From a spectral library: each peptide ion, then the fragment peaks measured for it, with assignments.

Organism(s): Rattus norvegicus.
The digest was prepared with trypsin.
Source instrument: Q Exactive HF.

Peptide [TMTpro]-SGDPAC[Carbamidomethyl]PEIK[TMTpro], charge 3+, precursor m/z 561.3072
110.07 8
116.02 5
120.08 4
159.09 1
169.10 2 int PA
175.12 1
186.12 2
197.13 2
199.11 16 int PE-CO
213.07 1
215.14 1
227.10 24 int PE
230.17 7
232.18 1
233.18 3
238.12 2
241.06 2
258.09 2 int C[Carbamidomethyl]P
301.13 1
305.21 9 tag ion
323.22 4
329.13 2 int PAC[Carbamidomethyl]
340.19 2 int PEI
386.75 2 y(4)-H2O^2+
387.13 6 int C[Carbamidomethyl]PE
388.29 6
392.25 4 b(1)
404.18 1
433.27 2
433.29 1
434.26 2
449.27 4 b(2)
450.32 2
451.32 49 y(1)
461.30 1
466.29 1
466.76 2 y(5)-H2O^2+
467.28 1
483.32 3
492.31 1
505.83 2
532.34 1
546.28 2 b(3)-H2O
563.29 5
563.40 2
564.29 100 b(3)
564.40 40 y(2)
571.32 4
573.37 1
617.36 2
630.36 1
646.35 1
661.35 19 b(4)
675.44 6 y(3)-H2O
693.45 20 y(3)
704.39 20 a(5)
714.37 2 b(5)-H2O
731.38 3
732.38 62 b(5)
749.41 1
754.48 2
772.49 1 y(4)-H2O
789.50 3
790.50 62 y(4)
801.41 8
832.43 1
836.51 2
850.52 2
853.53 1
855.54 2
864.42 12 a(6)
892.41 15 b(6)
896.53 4
900.55 1
901.55 1
902.55 2
932.56 1
950.53 4 y(5)
960.56 1
961.55 2
964.56 2
966.57 3
993.63 5
1056.67 6
1093.69 5
1118.51 1 b(8)
1121.68 5
Conf.: almost certain, 99%

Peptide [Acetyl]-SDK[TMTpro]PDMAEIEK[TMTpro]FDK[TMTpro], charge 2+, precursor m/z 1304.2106
173.15 1
230.17 13
232.18 2
233.18 4
305.21 10 tag ion
388.29 9
451.32 18 y(1)
566.35 6 y(2)
645.39 2 int DK[TMTpro]P
649.38 5 a(3)
677.38 24 b(3)
695.40 1 y(3)-H2O
713.41 8 y(3)
774.43 1 b(4)
824.45 1 int EK[TMTpro]FD
889.46 20 b(5)
976.51 1
990.60 1
992.50 1 a(6)
1020.50 6 b(6)
1022.04 1
1091.53 6 b(7)
1118.64 2
1145.72 11 y(4)
1192.58 1 a(8)
1218.64 3
1220.58 9 b(8)
1231.72 2
1256.75 1 y(5)-H2O
1268.65 2
1274.76 8 y(5)
1333.66 5 b(9)
1360.77 2
1387.84 7 y(6)
1462.70 4 b(10)
1480.73 3
1516.89 5 y(7)
1562.84 3
1587.92 4 y(8)
1718.96 11 y(9)
1738.88 2
1774.92 3
1833.99 1 y(10)
1895.01 5 b(11)
1913.03 3 y(11)-H2O
1928.86 1
1931.04 13 y(11)
2000.98 2
2014.09 1
2157.10 11 b(13)
2175.11 2
2207.23 1
2303.21 4
2345.33 2 y(12)-H2O
2363.34 25 y(12)
2378.25 3
2451.30 2
2478.37 3 y(13)
2509.18 6
2527.19 1
2571.40 1
2589.40 9
2607.41 100 precursor
Conf.: almost certain, 99%

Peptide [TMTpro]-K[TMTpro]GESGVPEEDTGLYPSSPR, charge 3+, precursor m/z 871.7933
136.08 1 imm Y
138.05 10
145.05 2
168.07 3
175.12 2 y(1)
186.08 2
199.11 2 int PE-CO
204.09 3
227.10 3 int PE
230.17 6
233.18 3
255.14 4 y(2)-NH3
272.17 4 y(2)
285.13 4
305.21 3 tag ion
356.14 2 int PEE
359.20 2 y(3)
365.23 2
384.20 2
425.26 2
451.32 6
471.17 4 int PEED
490.28 2
508.29 3
526.26 4 y(5)-NH3
543.29 22 y(5)
550.39 4
577.38 2
582.40 2
621.43 7
689.32 2 y(6)-NH3
706.35 12 y(6)
720.49 4
737.52 4 b(1)
742.32 2
763.45 2
768.46 2
876.46 11 y(8)
895.58 2 a(3)
905.39 2
907.49 2
911.51 3
923.58 7 b(3)
930.63 8
959.49 2 y(9)-H2O
977.50 34 y(9)
978.57 4
981.58 2
982.59 2
983.59 6
1006.57 9
1010.58 16
1010.61 5 b(4)
1037.57 2
1039.64 2 a(5)
1049.62 2 b(5)-H2O
1067.63 37 b(5)
1092.53 12 y(10)
1138.71 39 a(6)
1166.70 57 b(6)
1203.56 2 y(11)-H2O
1221.57 12 y(11)
1350.62 7 y(12)
1392.80 6 b(8)
1429.65 4 y(13)-H2O
1447.67 77 y(13)
1476.73 2
1480.75 5
1521.84 3 b(9)
1546.74 3 y(14)
1603.76 5 y(15)
1636.87 13 b(10)
1690.79 6 y(16)
1701.91 4
1737.91 3 b(11)
1776.93 3 b(12)-H2O
1794.93 13 b(12)
1876.85 6 y(18)
1880.03 3 a(13)
1908.02 8 b(13)
2071.08 4 b(14)
2124.25 2
2292.09 3
2298.10 1
2302.12 3
2309.16 2
2381.19 2
2383.20 6
2409.20 3
2423.21 3
2428.22 1
2435.21 7
2439.23 6
2452.23 40
2457.24 100
2475.41 2
2484.23 7
2595.35 6
2613.36 97 precursor
2631.53 4
Conf.: almost certain, 99%

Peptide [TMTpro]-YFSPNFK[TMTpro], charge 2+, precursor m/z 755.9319
110.07 11
120.08 5 imm F
136.08 3 imm Y
157.10 1
173.15 2
175.12 3
178.17 1
179.17 2
212.10 3 int PN
230.17 18
232.14 1
232.18 5
233.18 8
248.19 2
251.20 1
299.14 1 int SPN
305.21 18 tag ion
323.22 8
359.17 1 int PNF
388.29 6
418.30 1
440.28 18 a(1)
443.27 1
446.20 1 int FSPN
451.32 25 y(1)
468.28 35 b(1)
505.28 2
548.37 2
564.40 1
580.32 2
587.35 8 a(2)
598.39 15 y(2)
615.35 24 b(2)
631.32 2
645.33 2
648.35 2
649.35 8
652.36 2
653.36 2
654.36 8
674.38 8 a(3)
684.37 5 b(3)-H2O
695.40 2 y(3)-NH3
702.38 36 b(3)
712.43 6 y(3)
723.40 1
735.38 1
736.38 2
739.39 3
741.40 1
742.40 1
746.93 1 precursor-H2O^2+
791.47 1 y(4)-H2O
792.46 3 y(4)-NH3
799.43 1 b(4)
808.48 2
809.48 63 y(4)
816.45 2
860.42 2
878.50 1 y(5)-H2O
879.49 1 y(5)-NH3
883.45 2
885.48 3 a(5)
888.47 2
896.52 22 y(5)
913.47 13 b(5)
1025.57 1 y(6)-H2O
1026.56 1 y(6)-NH3
1032.55 7 a(6)
1043.58 18 y(6)
1045.51 1
1050.52 1
1060.54 11 b(6)
1078.55 4
1117.54 3
1126.57 3
1190.58 2
1206.65 9
1278.68 5
1281.69 5
1320.69 2
1323.71 2
1332.70 6
1336.71 14
1349.72 66
1354.73 100
1493.83 7
1510.85 77 precursor
Conf.: almost certain, 99%